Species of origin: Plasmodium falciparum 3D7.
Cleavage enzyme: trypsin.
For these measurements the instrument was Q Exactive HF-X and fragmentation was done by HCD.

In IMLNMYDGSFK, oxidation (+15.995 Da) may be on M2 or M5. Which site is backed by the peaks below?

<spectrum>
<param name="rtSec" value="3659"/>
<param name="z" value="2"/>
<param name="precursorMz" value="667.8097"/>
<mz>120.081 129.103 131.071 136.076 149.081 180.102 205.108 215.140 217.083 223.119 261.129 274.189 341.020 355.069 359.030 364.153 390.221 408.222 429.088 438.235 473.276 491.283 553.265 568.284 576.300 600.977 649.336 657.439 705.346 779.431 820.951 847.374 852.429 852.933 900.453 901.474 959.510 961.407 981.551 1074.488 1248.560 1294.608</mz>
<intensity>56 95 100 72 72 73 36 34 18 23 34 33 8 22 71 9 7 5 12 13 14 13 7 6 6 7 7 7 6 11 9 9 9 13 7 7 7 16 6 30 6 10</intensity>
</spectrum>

The site is M2, and the peptide is written IM[+15.9949]LNMYDGSFK. Supporting ion data: b2 at 261.129, y8 at 961.407 and y9 at 1074.488. Fit: M2, not M5.

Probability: 0.99
Marked peaks: 120.081 (imm F); 129.103 (y1-H2O); 136.076 (imm Y); 261.129 (b2); 438.235 (y4); 553.265 (y5); 847.374 (y7); 961.407 (y8); 1074.488 (y9)